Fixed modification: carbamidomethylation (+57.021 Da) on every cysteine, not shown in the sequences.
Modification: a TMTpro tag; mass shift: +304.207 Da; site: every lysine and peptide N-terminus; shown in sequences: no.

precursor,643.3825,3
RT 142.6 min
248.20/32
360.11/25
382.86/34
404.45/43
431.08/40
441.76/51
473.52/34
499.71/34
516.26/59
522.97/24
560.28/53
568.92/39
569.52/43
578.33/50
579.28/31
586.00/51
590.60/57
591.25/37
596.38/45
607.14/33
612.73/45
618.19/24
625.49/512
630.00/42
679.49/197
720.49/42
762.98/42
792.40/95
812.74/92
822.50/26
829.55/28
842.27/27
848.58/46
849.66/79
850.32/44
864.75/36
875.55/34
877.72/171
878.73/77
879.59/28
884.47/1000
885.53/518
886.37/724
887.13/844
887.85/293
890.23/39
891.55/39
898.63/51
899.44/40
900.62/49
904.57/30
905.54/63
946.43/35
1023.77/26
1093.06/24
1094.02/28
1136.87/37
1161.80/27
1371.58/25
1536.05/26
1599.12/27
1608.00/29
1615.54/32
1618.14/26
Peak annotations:
720.49: y3+ +IKR
1023.77: y6+ +MTA
1136.87: y7+ +I
568.92: y7++
625.49: y8++ +L
762.98: y10++ +CD
404.45: b1+ +V
679.49: b3+ +CD
792.40: b4+ +L
905.54: b5+ +I
877.72: b10++
Top candidate: VCDLIMTAIKR, probability 99%
Mods: only the fixed ones
Mass error: +0.7 ppm
Intensity explained: 19%
Protein: E3 ubiquitin-protein ligase HUWE1 (HUWE1, Q7Z6Z7)
Position in protein: 1461-1471
Observed mass: 1927.126 Da

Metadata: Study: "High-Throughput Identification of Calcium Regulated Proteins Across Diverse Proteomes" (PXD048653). This sample is of Homo sapiens origin. Experimental condition: strain: HEK293T; material: cell lysate, soluble fraction after heating; treatment: thermal gradient 42-62 °C (PISA). Proteins were digested with trypsin. Peptides were fragmented with CID and the spectra were recorded on Orbitrap Eclipse. Low-resolution MS/MS; allow 0.5 m/z on fragment masses.